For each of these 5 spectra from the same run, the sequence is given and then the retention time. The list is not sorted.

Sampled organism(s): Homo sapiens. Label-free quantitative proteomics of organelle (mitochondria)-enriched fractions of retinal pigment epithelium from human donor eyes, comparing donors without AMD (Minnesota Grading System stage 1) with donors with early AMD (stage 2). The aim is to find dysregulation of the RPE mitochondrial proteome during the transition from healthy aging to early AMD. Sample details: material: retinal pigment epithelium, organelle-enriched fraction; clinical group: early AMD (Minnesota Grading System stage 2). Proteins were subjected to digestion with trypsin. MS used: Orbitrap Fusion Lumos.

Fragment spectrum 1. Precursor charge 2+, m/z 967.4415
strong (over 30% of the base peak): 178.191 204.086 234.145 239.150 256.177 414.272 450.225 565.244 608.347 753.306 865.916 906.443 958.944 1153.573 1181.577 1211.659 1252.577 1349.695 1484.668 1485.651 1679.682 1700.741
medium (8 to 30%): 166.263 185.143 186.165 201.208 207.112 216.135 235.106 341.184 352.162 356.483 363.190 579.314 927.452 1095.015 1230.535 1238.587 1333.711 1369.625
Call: VRPYFNEFQGMDSESK
Posterior probability: 99%
Peak labels: y_2-18 216.135 | y_2 234.145 | b_2-17 239.150 | b_2 256.177 | y_3 363.190 | y_4 450.225 | y_5 565.244 | y_7 753.306 | b_7 906.443 | prec-17^2 958.944 | a_9 1153.573 | b_9 1181.577 | b_10 1238.587 | b_11 1369.625 | b_12 1484.668 | b_14 1700.741
RT: 61.1 min

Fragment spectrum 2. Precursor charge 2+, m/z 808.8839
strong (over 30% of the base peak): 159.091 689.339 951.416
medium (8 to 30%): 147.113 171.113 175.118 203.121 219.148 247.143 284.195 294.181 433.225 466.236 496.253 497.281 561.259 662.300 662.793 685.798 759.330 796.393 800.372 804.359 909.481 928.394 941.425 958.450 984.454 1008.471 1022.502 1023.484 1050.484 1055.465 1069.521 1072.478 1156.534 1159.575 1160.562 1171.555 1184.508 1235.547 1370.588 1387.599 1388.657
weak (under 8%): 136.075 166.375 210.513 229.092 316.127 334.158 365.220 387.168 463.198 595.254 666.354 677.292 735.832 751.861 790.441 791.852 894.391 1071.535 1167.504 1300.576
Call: NNGTAHFLEHMAFK
Posterior probability: 99%
Peak labels: y_1 147.113 | b_2 229.092 | y_2 294.181 | y_3 365.220 | b_4 387.168 | y_4 496.253 | b_10^2 561.259 | b_6 595.254 | b_12^2 662.300 | b_13^2 735.832 | y_13^2 751.861 | prec-17^2 800.372 | b_9 984.454 | y_8 1022.502 | y_9 1159.575 | b_11-17 1235.547 | y_12 1388.657
Probably mixed in: VFWENHDPTQGMR (2+), giving y_1 175.118 | b_2 247.143 | b_3 433.225 | y_6 689.339 | b_7 928.394 | y_8 941.425 | y_9 1055.465 | y_10 1184.508 | y_11 1370.588
RT: 54.0 min

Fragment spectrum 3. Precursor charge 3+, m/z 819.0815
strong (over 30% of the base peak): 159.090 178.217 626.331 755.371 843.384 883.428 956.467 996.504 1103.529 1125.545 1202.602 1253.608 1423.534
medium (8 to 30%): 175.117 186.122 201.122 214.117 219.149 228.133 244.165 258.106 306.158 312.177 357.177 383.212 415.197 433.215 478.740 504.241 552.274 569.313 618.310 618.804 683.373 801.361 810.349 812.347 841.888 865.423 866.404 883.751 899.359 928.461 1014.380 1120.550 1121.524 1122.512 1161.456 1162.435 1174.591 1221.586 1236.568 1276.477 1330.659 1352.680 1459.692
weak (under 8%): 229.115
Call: SENRGELGIFVQEIQEGSVAHR
Posterior probability: 99%
Peak labels: y_1 175.117 | internal-VQ 228.133 | internal-QE 258.106 | y_2 312.177 | y_3 383.212 | y_8-18^2 433.215 | b_9^2 478.740 | internal-FVQE 504.241 | b_10^2 552.274 | y_5 569.313 | y_11-18^2 618.310 | y_11-17^2 618.804 | y_6 626.331 | y_7 755.371 | b_8 843.384 | y_8-18 865.423 | y_8-17 866.404 | y_8 883.428 | b_9 956.467 | y_9 996.504 | b_10 1103.529 | y_10 1125.545 | b_11 1202.602 | y_11-17 1236.568 | y_11 1253.608 | b_12 1330.659 | y_12 1352.680 | b_13 1459.692
RT: 89.1 min

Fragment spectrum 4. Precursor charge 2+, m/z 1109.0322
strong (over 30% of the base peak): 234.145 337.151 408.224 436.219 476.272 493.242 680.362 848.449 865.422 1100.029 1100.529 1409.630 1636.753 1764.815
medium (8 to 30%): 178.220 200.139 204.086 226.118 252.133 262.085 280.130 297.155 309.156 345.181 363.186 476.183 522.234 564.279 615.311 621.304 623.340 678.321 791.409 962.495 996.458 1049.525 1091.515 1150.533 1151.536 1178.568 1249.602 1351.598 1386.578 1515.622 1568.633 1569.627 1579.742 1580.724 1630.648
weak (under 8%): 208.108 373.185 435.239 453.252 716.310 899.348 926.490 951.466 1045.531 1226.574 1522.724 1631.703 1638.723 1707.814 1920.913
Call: QPAGVGAGGLC[+57.0215]AESNPAGFLESK
Posterior probability: 99%
Peak labels: b_2-18 208.108 | b_2 226.118 | y_2 234.145 | b_3-17 280.130 | b_3 297.155 | b_4-17 337.151 | y_3-18 345.181 | y_3 363.186 | internal-PAGF 373.185 | b_5-18 435.239 | b_5-17 436.219 | y_4 476.272 | b_6-17 493.242 | b_7-17 564.279 | internal-PAGFLE 615.311 | b_8-17 621.304 | y_5 623.340 | b_9-17 678.321 | y_6 680.362 | b_10-17 791.409 | y_8 848.449 | y_9 962.495 | y_10 1049.525 | prec-18^2 1100.029 | prec-17^2 1100.529 | b_13-18 1150.533 | b_13-18 M+1 1151.536 | y_11 1178.568 | y_12 1249.602 | b_15-18 1351.598 | y_13 1409.630 | y_14 1522.724 | y_15 1579.742 | y_16 1636.753 | y_17 1707.814 | y_18 1764.815 | y_20 1920.913
Probably mixed in: TC[+57.0215]VDIDEC[+57.0215]TEMPFVC[+57.0215]SQK (2+), giving b_2 262.085 | b_4 476.183 | y_4 522.234 | y_7 865.422 | y_8 996.458 | y_11 1386.578 | y_12 1515.622 | y_13 1630.648
RT: 89.0 min

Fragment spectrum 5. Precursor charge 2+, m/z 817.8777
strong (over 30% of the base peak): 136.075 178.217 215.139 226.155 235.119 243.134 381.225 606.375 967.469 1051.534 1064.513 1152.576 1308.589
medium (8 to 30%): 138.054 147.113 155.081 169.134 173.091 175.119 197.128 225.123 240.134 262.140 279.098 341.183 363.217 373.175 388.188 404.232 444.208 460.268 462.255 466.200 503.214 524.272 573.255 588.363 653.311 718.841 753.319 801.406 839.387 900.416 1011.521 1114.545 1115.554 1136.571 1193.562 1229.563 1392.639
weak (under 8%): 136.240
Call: EIYDFMDDPKPHK
Posterior probability: 99%
Peak labels: immonium Y 136.075 | y_1 147.113 | a_2 215.139 | b_2-18 225.123 | internal-PK 226.155 | internal-PH 235.119 | b_2 243.134 | internal-YD 279.098 | internal-DPK 341.183 | y_3-18 363.217 | y_3 381.225 | b_3-18 388.188 | internal-PKPH 460.268 | b_4-18 503.214 | y_5 606.375 | y_8 967.469 | y_9 1114.545 | y_9 M+1 1115.554 | y_10 1229.563 | y_11 1392.639
RT: 50.0 min